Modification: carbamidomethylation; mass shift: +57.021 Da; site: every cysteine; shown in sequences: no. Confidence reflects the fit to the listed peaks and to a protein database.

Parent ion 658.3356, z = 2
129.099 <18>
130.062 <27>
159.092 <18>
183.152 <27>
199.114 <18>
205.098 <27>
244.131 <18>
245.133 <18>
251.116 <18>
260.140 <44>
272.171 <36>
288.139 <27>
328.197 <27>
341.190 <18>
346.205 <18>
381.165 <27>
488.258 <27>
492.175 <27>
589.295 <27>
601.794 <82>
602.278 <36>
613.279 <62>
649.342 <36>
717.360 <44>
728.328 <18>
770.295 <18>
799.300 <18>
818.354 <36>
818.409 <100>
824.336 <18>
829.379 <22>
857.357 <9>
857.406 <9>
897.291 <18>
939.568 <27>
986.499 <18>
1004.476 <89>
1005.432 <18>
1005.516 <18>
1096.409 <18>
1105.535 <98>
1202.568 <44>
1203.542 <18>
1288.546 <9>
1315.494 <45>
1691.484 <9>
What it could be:
1. IPTWTQNEQAK (confident)
Modified residues: none
Bonds covered: 7 of 10
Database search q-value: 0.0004
Observed mass: 1314.657 Da
Assigned peaks: y3 346.205 | y5 589.295 | y6 717.360 | y7 818.409 | y8 1004.476 | y9 1105.535 | y10 1202.568 | y10++ 601.794 | y3-H2O 328.197 | a2 183.152 | precursor-H2O++ 649.342 | imm(W) 159.092

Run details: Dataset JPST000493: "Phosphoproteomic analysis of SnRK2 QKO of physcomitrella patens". Recorded for this sample: organism: Physcomitrella patens. Proteins were subjected to digestion with trypsin. Data acquired on TripleTOF 5600.